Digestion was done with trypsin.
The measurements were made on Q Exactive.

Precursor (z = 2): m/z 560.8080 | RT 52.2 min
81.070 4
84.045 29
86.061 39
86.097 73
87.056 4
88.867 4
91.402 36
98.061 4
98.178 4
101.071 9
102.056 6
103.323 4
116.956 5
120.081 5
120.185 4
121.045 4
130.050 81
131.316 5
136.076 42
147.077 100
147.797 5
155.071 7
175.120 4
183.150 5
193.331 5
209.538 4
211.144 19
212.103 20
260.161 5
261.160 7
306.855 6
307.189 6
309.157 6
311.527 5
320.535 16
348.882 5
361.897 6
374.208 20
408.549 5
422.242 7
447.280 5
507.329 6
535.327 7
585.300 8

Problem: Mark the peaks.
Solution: 147.077 -> y1, 130.050 -> y1-NH3, 86.097 -> imm(L/I), 136.076 -> imm(Y), 84.045 -> imm(Q-NH3), 374.208 -> int. PLY, 212.103 -> int. PN, 211.144 -> b2, 101.071 -> imm(Q), 535.327 -> b5, 422.242 -> b4, 507.329 -> a5, 309.157 -> int. PNP, 260.161 -> y2, 183.150 -> a2, 87.056 -> imm(N)

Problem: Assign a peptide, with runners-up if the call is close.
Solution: LPNPLYYIQ
Certainty: near certain, 99%
Runners-up: none

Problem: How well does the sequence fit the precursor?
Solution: Expected m/z 560.8055; deviation +4.5 ppm.